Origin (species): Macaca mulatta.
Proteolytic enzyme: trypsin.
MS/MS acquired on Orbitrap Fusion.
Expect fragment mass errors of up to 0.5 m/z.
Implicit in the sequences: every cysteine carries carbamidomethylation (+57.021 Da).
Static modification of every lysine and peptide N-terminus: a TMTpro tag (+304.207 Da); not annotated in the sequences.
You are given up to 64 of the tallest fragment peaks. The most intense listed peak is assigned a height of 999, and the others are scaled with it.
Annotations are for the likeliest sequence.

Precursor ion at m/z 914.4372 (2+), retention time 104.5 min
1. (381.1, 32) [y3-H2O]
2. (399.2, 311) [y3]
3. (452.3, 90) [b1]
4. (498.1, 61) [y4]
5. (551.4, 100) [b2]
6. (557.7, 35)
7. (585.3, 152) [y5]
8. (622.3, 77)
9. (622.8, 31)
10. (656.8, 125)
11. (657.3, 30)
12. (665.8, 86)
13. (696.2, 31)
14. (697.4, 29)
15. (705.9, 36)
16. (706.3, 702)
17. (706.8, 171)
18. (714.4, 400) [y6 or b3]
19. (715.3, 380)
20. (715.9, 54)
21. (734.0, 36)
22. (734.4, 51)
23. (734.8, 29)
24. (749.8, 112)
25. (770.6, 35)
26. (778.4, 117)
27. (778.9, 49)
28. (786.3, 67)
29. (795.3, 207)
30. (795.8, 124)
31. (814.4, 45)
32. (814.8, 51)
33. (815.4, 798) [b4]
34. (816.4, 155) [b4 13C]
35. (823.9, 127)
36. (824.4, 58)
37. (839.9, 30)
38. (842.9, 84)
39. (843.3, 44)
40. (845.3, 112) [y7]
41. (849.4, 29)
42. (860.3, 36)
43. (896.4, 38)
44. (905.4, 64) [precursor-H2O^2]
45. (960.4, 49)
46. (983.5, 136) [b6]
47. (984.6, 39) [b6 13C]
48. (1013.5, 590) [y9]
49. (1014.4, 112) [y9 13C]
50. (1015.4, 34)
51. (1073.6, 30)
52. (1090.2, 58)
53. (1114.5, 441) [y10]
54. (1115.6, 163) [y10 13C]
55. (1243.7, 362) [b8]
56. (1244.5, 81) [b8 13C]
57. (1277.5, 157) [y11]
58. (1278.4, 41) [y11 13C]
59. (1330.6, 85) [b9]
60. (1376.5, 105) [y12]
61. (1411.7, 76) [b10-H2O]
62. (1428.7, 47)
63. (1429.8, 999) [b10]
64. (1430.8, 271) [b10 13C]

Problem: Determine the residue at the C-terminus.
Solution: Residue: tyrosine (Y).

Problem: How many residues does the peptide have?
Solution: 13 residues in total.

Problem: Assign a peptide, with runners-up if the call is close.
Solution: FVYTPAMESVCGY (99%)

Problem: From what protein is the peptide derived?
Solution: Metalloproteinase inhibitor 1 (TIMP1, Q95KL9), residues 83 to 95.

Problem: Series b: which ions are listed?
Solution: b1, b2, b4, b6, b8, b9 and b10.

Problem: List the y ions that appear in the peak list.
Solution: y3, y4, y5, y7, y9, y10, y11 and y12.